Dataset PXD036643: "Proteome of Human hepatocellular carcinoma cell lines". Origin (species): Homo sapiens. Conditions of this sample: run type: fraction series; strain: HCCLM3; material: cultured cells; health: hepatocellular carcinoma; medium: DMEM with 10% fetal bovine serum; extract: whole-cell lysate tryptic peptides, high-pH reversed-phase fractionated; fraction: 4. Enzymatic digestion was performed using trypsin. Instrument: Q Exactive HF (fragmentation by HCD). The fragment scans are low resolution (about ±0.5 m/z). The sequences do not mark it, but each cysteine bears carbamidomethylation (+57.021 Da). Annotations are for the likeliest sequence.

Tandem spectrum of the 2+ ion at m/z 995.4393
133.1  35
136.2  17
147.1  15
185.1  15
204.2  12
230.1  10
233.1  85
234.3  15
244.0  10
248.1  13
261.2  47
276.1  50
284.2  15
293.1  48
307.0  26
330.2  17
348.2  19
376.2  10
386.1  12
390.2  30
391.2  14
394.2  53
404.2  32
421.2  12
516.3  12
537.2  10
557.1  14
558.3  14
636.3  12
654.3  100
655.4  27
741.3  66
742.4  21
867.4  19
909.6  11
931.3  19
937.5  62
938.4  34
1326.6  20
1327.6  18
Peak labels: 147.1: y1, 307.0: y2, 394.2: y3, 557.1: y4, 654.3: y5, 741.3: y6, 937.5: y8, 1326.6: y11, 261.2: b2, 421.2: b3, 376.2: y3-H2O, 233.1: a2, 636.3: a5 or y5-H2O, 136.2: imm(Y), 655.4: y5 isotope, 742.4: y6 isotope, 938.4: y8 isotope, 1327.6: y11 isotope
Candidate: FICDQPYEPVSPYSCK
Match confidence: almost certain, 99%
PTMs: only the fixed ones | Chemical formula: C89H128N20O28S2 | Monoisotopic mass: 1988.8648 Da | Protein: Bifunctional glutamate/proline--tRNA ligase (EPRS1, P07814) | Protein's organism: Homo sapiens